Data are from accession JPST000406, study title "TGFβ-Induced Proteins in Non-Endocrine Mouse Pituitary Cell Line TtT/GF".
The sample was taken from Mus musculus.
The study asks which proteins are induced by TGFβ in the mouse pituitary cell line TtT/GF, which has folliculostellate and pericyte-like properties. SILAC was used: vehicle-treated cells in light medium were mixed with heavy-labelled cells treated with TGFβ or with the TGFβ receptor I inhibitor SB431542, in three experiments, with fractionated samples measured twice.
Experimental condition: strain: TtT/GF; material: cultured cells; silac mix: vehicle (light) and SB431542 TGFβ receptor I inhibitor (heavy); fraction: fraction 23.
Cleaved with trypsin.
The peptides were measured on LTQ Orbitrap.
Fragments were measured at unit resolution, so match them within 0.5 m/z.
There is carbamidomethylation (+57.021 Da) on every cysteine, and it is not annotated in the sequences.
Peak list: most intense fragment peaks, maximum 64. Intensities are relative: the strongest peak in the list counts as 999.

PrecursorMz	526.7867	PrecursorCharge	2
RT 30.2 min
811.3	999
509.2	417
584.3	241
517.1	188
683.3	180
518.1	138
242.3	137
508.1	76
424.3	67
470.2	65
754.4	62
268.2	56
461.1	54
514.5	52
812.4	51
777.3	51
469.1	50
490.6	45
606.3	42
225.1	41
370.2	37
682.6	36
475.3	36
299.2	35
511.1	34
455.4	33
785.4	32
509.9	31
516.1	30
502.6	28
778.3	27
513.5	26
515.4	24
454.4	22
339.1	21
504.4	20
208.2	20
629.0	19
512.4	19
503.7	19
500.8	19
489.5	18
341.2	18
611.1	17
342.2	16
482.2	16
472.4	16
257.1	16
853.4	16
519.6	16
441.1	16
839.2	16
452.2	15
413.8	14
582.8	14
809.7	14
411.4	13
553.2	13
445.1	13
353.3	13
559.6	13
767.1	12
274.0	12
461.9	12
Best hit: LQGAVCGVSR(+6.02)
Estimated probability: 0.99
PTMs: a heavy SILAC label on R10; Formula: C36[13C]6H75N15O14S; Calculated monoisotopic mass: 1051.5540 Da; Error: +4.6 ppm; Intensity explained: 52%; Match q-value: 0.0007
Fragment ions:
811.3	999 y(8)
509.2	417 n/a
584.3	241 y(5)
517.1	188 n/a
683.3	180 y(6)
518.1	138 n/a
242.3	137 b(2)
508.1	76 n/a
424.3	67 y(4)
470.2	65 y(9)++
754.4	62 y(7)
268.2	56 y(2)
461.1	54 n/a
514.5	52 n/a
812.4	51 y(8) isotope
777.3	51 n/a
469.1	50 b(5)
490.6	45 n/a
606.3	42 n/a
225.1	41 b(2)-NH3
370.2	37 b(4)
682.6	36 n/a
475.3	36 n/a
299.2	35 b(3)
511.1	34 n/a
455.4	33 n/a
785.4	32 b(8)
509.9	31 n/a
516.1	30 n/a
502.6	28 n/a
778.3	27 n/a
513.5	26 n/a
515.4	24 n/a
454.4	22 n/a
339.1	21 n/a
504.4	20 n/a
208.2	20 n/a
629.0	19 n/a
512.4	19 n/a
503.7	19 n/a
500.8	19 n/a
489.5	18 n/a
341.2	18 n/a
611.1	17 n/a
342.2	16 n/a
482.2	16 n/a
472.4	16 n/a
257.1	16 n/a
853.4	16 n/a
519.6	16 n/a
441.1	16 n/a
839.2	16 n/a
452.2	15 n/a
413.8	14 n/a
582.8	14 n/a
809.7	14 n/a
411.4	13 n/a
553.2	13 n/a
445.1	13 n/a
353.3	13 n/a
559.6	13 n/a
767.1	12 n/a
274.0	12 n/a
461.9	12 n/a